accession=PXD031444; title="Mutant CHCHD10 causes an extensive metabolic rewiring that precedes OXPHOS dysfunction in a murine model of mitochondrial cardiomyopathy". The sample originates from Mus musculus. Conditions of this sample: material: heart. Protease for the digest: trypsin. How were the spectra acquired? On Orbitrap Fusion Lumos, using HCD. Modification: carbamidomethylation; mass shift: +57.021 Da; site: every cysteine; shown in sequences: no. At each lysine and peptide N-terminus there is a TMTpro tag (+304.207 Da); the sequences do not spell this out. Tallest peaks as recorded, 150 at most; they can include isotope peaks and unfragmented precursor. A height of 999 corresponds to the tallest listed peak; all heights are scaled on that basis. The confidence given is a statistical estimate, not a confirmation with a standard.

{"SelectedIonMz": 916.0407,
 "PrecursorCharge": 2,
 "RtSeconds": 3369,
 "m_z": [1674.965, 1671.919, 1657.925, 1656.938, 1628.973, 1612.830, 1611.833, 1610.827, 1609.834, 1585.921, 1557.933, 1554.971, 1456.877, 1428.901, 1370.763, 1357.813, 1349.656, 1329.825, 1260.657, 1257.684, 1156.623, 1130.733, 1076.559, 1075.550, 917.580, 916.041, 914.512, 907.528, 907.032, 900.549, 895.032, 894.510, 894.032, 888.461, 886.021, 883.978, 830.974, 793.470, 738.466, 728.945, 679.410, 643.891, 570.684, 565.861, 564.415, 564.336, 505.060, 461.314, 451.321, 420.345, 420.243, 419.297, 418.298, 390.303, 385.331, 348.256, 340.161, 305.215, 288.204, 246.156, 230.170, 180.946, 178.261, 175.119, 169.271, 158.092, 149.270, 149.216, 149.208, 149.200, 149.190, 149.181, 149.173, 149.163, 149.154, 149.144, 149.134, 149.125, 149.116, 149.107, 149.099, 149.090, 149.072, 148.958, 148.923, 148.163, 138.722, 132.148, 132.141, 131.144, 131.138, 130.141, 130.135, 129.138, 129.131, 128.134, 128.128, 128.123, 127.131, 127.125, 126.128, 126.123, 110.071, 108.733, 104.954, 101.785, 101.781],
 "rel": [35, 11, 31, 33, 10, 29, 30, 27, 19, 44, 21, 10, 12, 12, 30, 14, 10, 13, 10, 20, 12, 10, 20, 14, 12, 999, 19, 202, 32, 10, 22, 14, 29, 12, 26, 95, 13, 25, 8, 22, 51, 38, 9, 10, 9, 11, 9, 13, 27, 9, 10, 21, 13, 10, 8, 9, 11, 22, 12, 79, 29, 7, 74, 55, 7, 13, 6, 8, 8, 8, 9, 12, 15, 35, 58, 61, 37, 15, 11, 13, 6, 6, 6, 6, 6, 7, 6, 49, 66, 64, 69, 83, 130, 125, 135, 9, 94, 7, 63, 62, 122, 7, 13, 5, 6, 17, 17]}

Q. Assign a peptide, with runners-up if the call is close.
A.
1. RLTLEQLQAVEAR (99%)

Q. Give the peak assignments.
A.
m/z 126.123: tag reporter
m/z 126.128: tag reporter
m/z 127.125: tag reporter
m/z 127.131: tag reporter
m/z 128.123: tag reporter
m/z 128.128: tag reporter
m/z 128.134: tag reporter
m/z 129.131: tag reporter
m/z 129.138: tag reporter
m/z 130.135: tag reporter
m/z 130.141: tag reporter
m/z 131.138: tag reporter
m/z 131.144: tag reporter
m/z 132.141: tag reporter
m/z 132.148: tag reporter
m/z 158.092: y1-NH3
m/z 175.119: y1
m/z 246.156: y2
m/z 305.215: intact tag
m/z 461.314: b1
m/z 643.891: b8^2+
m/z 679.410: b9^2+
m/z 728.945: b10^2+
m/z 793.470: b11^2+
m/z 900.549: b5-NH3
m/z 907.032: precursor-H2O^2+
m/z 907.528: precursor-NH3^2+
m/z 916.041: precursor^2+
m/z 1156.623: y10
m/z 1257.684: y11
m/z 1329.825: a9
m/z 1357.813: b9
m/z 1370.763: y12
m/z 1456.877: b10
m/z 1557.933: a11
m/z 1585.921: b11

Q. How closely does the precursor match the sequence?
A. The m/z calculates to 916.0397, so the error is +1.1 ppm.

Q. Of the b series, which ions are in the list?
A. b1, b8, b9, b10 and b11.